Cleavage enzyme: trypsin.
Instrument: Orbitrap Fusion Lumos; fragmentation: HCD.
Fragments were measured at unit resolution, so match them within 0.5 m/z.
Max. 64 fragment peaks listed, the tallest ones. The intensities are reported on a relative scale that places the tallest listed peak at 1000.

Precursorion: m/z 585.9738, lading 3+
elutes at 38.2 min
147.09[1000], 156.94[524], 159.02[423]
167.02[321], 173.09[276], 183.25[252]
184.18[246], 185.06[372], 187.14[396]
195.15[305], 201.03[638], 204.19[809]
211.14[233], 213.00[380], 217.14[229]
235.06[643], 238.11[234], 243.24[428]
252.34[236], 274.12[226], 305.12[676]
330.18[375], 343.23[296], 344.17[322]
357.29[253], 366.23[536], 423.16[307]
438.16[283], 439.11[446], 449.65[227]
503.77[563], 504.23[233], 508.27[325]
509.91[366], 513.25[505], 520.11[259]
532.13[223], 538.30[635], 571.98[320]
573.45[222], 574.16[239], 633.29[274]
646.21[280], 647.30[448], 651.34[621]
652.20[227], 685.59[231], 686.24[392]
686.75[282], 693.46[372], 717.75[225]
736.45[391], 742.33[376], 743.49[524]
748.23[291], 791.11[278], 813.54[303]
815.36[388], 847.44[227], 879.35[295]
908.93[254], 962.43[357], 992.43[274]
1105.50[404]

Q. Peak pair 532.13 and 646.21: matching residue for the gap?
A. It works out to 114.08, which fits asparagine (N) (residue mass 114.04).

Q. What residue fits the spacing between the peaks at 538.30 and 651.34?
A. The two peaks differ by 113.04; this matches leucine or isoleucine (L/I), residue mass 113.08.

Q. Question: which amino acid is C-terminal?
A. K = lysine.

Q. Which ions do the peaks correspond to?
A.
147.09  y1 +K
204.19  y2 +G
305.12  y3 +T
532.13  y5 +KV
646.21  y6 +N
439.11  y8 2+ +C(cam)A
992.43  y9 +D
1105.50  y10 +L
366.23  b3 +DIH
538.30  b5 +TA
651.34  b6 +L
879.35  b8 +LD
211.14  b2-H2O
633.29  b6-H2O
201.03  a2
520.11  b9 2+ or b5-H2O
652.20  b6 M+1

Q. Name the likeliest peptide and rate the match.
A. DIHTALLDC(cam)ANKVTGK
How sure: 99%

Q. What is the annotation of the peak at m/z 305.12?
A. m/z 305.12 = y3; the last 3 residues (TGK), charge 1+.

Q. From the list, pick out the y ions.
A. y1, y2, y3, y5, y6, y8, y9 and y10.

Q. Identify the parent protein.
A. Mediator of RNA polymerase II transcription subunit 29 (MED29, Q9NX70), residues 173 to 188.

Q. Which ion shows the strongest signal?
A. The m/z 147.09 peak is y1, meaning the last residue (K), charge 1+.